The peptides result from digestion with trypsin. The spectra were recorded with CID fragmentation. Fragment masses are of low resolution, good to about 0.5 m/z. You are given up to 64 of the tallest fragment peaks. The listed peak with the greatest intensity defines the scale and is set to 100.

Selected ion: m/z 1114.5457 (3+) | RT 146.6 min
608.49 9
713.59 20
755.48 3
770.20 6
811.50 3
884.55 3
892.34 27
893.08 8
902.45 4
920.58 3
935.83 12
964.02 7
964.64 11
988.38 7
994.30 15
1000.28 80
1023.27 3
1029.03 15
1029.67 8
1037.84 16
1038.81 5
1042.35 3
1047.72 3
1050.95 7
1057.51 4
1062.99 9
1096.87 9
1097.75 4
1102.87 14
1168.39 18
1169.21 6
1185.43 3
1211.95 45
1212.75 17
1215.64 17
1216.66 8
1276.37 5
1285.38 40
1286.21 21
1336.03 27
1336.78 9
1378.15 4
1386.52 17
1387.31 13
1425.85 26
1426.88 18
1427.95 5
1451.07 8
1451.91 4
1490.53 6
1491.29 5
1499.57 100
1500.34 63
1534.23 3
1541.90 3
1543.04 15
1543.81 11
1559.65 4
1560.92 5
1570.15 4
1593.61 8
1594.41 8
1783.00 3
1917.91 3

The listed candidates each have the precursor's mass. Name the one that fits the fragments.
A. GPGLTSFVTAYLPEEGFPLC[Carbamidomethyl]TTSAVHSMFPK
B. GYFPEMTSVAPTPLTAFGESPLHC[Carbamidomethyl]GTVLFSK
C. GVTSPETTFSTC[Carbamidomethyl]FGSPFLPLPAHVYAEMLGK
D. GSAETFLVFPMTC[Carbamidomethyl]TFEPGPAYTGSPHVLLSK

Candidate C.

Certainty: near certain, 99%
Fragment assignments: 1499.57 -> y(27)^2+ | 1000.28 -> y(27)^3+ | 1211.95 -> y(22)^2+ | 1285.38 -> y(23)^2+ | 1336.03 -> y(24)^2+ | 1425.85 -> y(13) | 713.59 -> y(13)^2+ | 1168.39 -> y(21)^2+ | 1426.88 -> y(13) isotope | 1386.52 -> y(25)^2+ | 1215.64 -> y(11) | 1037.84 -> y(19)^2+ | 1543.04 -> y(28)^2+ | 935.83 -> y(17)^2+ | 608.49 -> y(11)^2+ | 1451.07 -> y(26)^2+ | 1593.61 -> y(29)^2+ | 964.02 -> y(18)^2+ | 770.20 -> y(14)^2+ | 1560.92 -> b(29)-18^2+ | 1559.65 -> b(15) | 1783.00 -> y(16) | 1047.72 -> y(9) | 920.58 -> b(9) | 811.50 -> y(7) | 755.48 -> b(8)-18